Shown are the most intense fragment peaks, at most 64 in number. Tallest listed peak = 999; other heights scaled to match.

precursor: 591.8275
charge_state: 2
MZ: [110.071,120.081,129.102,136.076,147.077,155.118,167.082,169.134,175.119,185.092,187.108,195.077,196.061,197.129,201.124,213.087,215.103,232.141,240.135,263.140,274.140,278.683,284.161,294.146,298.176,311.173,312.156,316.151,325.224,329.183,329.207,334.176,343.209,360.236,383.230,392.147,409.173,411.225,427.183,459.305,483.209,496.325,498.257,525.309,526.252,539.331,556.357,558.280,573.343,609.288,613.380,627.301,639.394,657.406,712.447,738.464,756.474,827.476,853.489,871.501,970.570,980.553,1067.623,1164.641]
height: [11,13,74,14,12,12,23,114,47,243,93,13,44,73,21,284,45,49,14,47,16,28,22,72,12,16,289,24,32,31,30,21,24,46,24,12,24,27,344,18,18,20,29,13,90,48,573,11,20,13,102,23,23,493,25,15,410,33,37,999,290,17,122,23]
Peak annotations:
y(1) 175.119
y(2) 232.141
y(3) 360.236
y(4) 459.305
y(5) 556.357
y(5)^2 278.683
y(6) 657.406
y(6)^2 329.207
y(7) 756.474
y(8) 871.501
y(9) 970.570
y(10) 1067.623
b(2) 213.087
b(3) 312.156
b(4) 427.183
b(5) 526.252
b(6) 627.301
y(3)-NH3 343.209
y(5)-NH3 539.331
y(6)-H2O 639.394
y(7)-H2O 738.464
y(8)-H2O 853.489
y(10)-H2O^2 525.309
b(2)-H2O 195.077
b(3)-H2O 294.146
b(4)-H2O 409.173
b(6)-H2O 609.288
a(2) 185.092
a(3) 284.161
a(5) 498.257
internal PV-CO 169.134
internal VD-CO 187.108
internal PV 197.129
internal VT 201.124
internal VD 215.103
internal VTP 298.176
internal DVT 316.151
internal PVK 325.224
internal PVDV 411.225
Matches:
- DPVDVTPVKGR (prob. 99%)
Monoisotopic mass: 1181.6404 Da; Backbone bonds with an ion: 10 of 10; Protein: Probable isocitrate dehydrogenase [NAD] subunit alpha, mitochondrial (idha-1, Q93714); Species: Caenorhabditis elegans; Order taken from the database: none

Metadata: organism=Caenorhabditis elegans. Experimental condition: strain: syp-4::ha(ie29); gfp::cosa-1(meIs8); genotype: HA-tagged SYP-4, GFP-tagged COSA-1; material: meiotic nuclei from germline; time: young adult (48 hours after L1); medium: peptone-enriched nematode growth medium with E. coli OP50; treatment: bait: anti-HA antibody (SYP-4::HA); extract: anti-HA immunoprecipitation, in-gel digestion. Digested with chymotrypsin.